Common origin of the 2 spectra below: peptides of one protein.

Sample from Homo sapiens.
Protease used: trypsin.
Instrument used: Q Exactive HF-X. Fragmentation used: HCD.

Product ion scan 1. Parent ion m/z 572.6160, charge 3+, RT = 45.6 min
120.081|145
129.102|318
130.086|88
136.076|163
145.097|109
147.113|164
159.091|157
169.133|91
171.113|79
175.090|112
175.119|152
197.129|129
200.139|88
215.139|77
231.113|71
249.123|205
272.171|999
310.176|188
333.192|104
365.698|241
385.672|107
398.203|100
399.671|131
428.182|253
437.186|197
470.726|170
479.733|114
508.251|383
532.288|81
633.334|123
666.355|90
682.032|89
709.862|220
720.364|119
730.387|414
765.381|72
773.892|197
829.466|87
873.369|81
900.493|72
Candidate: EFMDRHGIPTAQWK, 99%
Assignments:
120.08,imm(F)
129.10,y1-H2O
130.09,y1-NH3
147.11,y1
159.09,imm(W)
249.12,a2
333.19,y2
365.70,y6(2+)
398.20,internal PTAQ
399.67,b6-H2O(2+)
428.18,b7-H2O(2+)
437.19,b7(2+)
532.29,y4
633.33,y5
720.36,y12(2+)
730.39,y6
873.37,b7
900.49,y8

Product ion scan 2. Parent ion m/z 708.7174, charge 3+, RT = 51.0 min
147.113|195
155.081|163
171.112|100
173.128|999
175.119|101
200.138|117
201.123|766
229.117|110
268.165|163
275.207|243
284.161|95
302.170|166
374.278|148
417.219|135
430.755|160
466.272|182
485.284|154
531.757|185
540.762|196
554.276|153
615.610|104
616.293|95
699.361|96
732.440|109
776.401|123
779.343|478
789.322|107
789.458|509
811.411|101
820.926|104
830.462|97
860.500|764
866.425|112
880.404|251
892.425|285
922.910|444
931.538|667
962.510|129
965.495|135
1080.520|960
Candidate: SLTYKESGVDIAAGNMLVKK, 99%
Assignments:
147.11,y1
173.13,a2
201.12,b2
229.12,internal DI
275.21,y2
284.16,b3-H2O
302.17,b3
374.28,y3
430.76,y8(2+)
466.27,y9(2+)
531.76,b10-H2O(2+)
540.76,b10(2+)
732.44,y6
789.46,y7
830.46,y16(2+)
860.50,y8
866.43,b8
931.54,y9
962.51,y18(2+)
965.50,b9
1080.52,b10

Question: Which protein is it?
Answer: Trifunctional purine biosynthetic protein adenosine-3 (GART, P22102).

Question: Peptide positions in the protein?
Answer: EFMDRHGIPTAQWK (112-125), SLTYKESGVDIAAGNMLVKK (434-453).

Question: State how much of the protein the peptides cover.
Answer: 34 of 1010 amino acid residues (3%).